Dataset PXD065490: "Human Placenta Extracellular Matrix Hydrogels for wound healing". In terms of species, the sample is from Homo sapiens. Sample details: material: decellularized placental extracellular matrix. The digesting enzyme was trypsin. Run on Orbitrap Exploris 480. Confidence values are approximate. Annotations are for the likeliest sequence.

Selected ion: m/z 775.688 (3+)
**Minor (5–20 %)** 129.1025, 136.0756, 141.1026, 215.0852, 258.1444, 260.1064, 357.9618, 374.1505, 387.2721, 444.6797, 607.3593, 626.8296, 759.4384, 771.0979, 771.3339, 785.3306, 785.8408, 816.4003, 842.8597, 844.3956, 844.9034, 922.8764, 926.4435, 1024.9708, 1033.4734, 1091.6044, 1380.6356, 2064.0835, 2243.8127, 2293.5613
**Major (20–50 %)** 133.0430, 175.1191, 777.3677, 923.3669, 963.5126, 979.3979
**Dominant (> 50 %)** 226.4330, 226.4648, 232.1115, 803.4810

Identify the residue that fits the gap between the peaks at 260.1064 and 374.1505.
The interval measures 114.0441 and matches asparagine (N), residue mass 114.0429.

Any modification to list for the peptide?
Yes. To report: carbamidomethylation on C1, carbamidomethylation on C10 and carbamidomethylation on C12.

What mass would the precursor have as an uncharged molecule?
It is 2324.042 Da, since (m/z − 1.00728) × 3 gives that value.

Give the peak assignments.
a1 133.0430, imm(Y) 136.0756, y1 175.1191, a2 232.1115, b2 260.1064, b3 374.1505, y3 387.2721, y5 607.3593, y7 803.4810, y14++ 844.3956, y14++ 13C 844.9034, y8 963.5126, y17-NH3++ 1024.9708, y17++ 1033.4734, y9 1091.6044

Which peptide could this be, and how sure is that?
C[+57.0215]VNTYGSYEC[+57.0215]KC[+57.0215]PVGYVLR
ID confidence: 0.99

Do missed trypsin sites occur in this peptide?
1, on the C-terminal side of K11.

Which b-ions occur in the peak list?
b2 and b3.